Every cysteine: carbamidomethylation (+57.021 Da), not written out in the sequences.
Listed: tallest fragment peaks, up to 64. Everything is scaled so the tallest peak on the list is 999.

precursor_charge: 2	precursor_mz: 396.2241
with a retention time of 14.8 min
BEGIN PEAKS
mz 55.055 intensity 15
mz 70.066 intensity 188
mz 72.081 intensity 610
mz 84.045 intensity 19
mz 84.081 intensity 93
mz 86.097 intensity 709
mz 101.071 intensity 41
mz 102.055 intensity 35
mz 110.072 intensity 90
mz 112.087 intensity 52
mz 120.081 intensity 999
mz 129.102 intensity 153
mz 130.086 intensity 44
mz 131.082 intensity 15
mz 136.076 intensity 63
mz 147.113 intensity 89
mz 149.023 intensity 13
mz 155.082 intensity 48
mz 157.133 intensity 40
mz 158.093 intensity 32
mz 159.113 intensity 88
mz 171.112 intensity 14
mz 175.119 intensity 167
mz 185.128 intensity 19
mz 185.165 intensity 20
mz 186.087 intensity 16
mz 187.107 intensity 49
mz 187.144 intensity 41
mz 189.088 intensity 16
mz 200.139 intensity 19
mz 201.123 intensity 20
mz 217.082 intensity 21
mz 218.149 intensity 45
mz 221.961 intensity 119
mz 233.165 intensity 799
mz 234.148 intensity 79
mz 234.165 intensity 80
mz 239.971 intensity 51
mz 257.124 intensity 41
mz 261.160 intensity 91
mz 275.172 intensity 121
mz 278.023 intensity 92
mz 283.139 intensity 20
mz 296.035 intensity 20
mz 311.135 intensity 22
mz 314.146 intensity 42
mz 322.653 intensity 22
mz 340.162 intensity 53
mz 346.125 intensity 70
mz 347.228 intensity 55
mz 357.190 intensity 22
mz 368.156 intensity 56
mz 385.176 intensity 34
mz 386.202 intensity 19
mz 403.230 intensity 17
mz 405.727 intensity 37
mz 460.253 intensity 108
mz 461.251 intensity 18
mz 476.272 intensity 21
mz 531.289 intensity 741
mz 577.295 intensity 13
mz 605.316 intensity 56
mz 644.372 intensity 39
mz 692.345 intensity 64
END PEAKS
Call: FIAGQGAK 99%
Molecular formula: C36H58N10O10; Calculated mass: 790.4337 Da; Mass error: -0.1 ppm; Share of listed intensity explained: 63%; Protein: Sugar transporter sugar binding protein (FRAAL0960, Q0RS39); Organism: Frankia alni; Precursor neutral mass: 790.434 Da; Order not shown by the fragments: none
Peak assignments:
BEGIN PEAKS
mz 55.055 intensity 15 "?"
mz 70.066 intensity 188 "?"
mz 72.081 intensity 610 "?"
mz 84.045 intensity 19 "imm Q-NH3"
mz 84.081 intensity 93 "imm K-NH3"
mz 86.097 intensity 709 "imm L/I"
mz 101.071 intensity 41 "imm Q"
mz 102.055 intensity 35 "?"
mz 110.072 intensity 90 "?"
mz 112.087 intensity 52 "?"
mz 120.081 intensity 999 "imm F"
mz 129.102 intensity 153 "y1-H2O"
mz 130.086 intensity 44 "y1-NH3"
mz 131.082 intensity 15 "?"
mz 136.076 intensity 63 "?"
mz 147.113 intensity 89 "y1"
mz 149.023 intensity 13 "?"
mz 155.082 intensity 48 "?"
mz 157.133 intensity 40 "int(IA-CO)"
mz 158.093 intensity 32 "int(GQ-CO)"
mz 159.113 intensity 88 "?"
mz 171.112 intensity 14 "?"
mz 175.119 intensity 167 "?"
mz 185.128 intensity 19 "int(IA)"
mz 185.165 intensity 20 "?"
mz 186.087 intensity 16 "int(GQ)"
mz 187.107 intensity 49 "?"
mz 187.144 intensity 41 "?"
mz 189.088 intensity 16 "?"
mz 200.139 intensity 19 "y2-H2O"
mz 201.123 intensity 20 "y2-NH3"
mz 217.082 intensity 21 "?"
mz 218.149 intensity 45 "y2"
mz 221.961 intensity 119 "?"
mz 233.165 intensity 799 "a2"
mz 234.148 intensity 79 "?"
mz 234.165 intensity 80 "?"
mz 239.971 intensity 51 "?"
mz 257.124 intensity 41 "int(AGQ)"
mz 261.160 intensity 91 "b2"
mz 275.172 intensity 121 "y3"
mz 278.023 intensity 92 "?"
mz 283.139 intensity 20 "?"
mz 296.035 intensity 20 "?"
mz 311.135 intensity 22 "?"
mz 314.146 intensity 42 "int(AGQG)"
mz 322.653 intensity 22 "?"
mz 340.162 intensity 53 "?"
mz 346.125 intensity 70 "?"
mz 347.228 intensity 55 "?"
mz 357.190 intensity 22 "?"
mz 368.156 intensity 56 "?"
mz 385.176 intensity 34 "?"
mz 386.202 intensity 19 "y4-NH3"
mz 403.230 intensity 17 "y4"
mz 405.727 intensity 37 "?"
mz 460.253 intensity 108 "y5"
mz 461.251 intensity 18 "?"
mz 476.272 intensity 21 "?"
mz 531.289 intensity 741 "y6"
mz 577.295 intensity 13 "?"
mz 605.316 intensity 56 "?"
mz 644.372 intensity 39 "y7"
mz 692.345 intensity 64 "?"
END PEAKS

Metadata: Source organism: Frankia alni ACN14a. The protease here was trypsin. Measurements were performed with Q Exactive as the instrument.